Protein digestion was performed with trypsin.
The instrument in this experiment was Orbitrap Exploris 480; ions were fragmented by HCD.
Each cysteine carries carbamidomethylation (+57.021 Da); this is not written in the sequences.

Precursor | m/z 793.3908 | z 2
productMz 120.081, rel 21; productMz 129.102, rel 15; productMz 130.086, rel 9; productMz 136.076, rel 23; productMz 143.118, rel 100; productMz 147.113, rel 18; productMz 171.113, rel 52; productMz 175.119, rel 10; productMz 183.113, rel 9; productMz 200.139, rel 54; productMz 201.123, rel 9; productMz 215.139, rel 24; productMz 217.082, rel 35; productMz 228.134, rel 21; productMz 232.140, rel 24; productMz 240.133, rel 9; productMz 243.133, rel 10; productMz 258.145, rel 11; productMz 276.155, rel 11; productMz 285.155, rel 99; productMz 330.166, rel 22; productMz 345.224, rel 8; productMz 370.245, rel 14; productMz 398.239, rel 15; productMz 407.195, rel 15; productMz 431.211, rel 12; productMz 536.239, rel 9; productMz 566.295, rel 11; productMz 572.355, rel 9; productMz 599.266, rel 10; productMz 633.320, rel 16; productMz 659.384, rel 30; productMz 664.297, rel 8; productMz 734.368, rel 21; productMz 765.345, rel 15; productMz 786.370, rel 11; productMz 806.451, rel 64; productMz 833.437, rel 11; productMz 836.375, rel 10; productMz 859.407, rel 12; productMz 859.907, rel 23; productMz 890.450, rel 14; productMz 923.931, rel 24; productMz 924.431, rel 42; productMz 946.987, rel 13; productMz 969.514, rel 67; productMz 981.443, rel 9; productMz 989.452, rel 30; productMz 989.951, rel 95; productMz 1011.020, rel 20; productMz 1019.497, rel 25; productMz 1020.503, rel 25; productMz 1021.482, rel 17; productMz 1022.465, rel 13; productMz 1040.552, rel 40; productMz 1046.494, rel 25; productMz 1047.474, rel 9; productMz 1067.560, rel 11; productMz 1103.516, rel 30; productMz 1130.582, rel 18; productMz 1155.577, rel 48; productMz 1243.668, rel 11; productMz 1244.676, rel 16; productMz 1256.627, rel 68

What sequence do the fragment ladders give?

Precursor m/z 793.3908 at 2+ works out to 1584.767 Da neutral mass.

y ladder (C-terminus first), start = water + proton (19.018):
y1 175.119: +156.101 = R
y2 232.140: +57.021 = G
y3 345.224: +113.084 = L/I
y5 572.355: +227.131 = tentatively A + R, or L/I + N, or Q + V, order unknown
y6 659.384: +87.029 = S
y7 806.451: +147.067 = F
y8 969.514: +163.063 = Y
y9 1040.552: +71.038 = A
y10 1155.577: +115.025 = D
y11 1256.627: +101.050 = T
What is left from the last y ion to MH+: 329.15 = residues not identified by this step

Stepping through the b ions from the N-terminus, beginning from a proton (1.007):
b2 217.082: +216.075 = tentatively D + T, or E + S, order unknown
b3 330.166: +113.084 = L/I
b4 431.211: +101.045 = T

Putting the steps together: {216.075}LTDAYFS{227.131}LGR. This is not a full sequence. L = Leu or Ile.

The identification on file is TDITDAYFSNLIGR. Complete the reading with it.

The gap of 216.075 is TD, calculated 216.075.
The gap of 227.131 is NL, calculated 227.127.
The peptide's calculated mass is 1584.778 Da.

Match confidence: high, 90%
Peak labels:
imm. F 120.081
imm. Y 136.076
y1 175.119
b2 217.082
y2 232.140
b3 330.166
y3 345.224
internal NLIG 398.239
b4 431.211
y5 572.355
b6-H2O 599.266
y6 659.384
y7 806.451
y8 969.514
y9 1040.552
y10 1155.577
y11 1256.627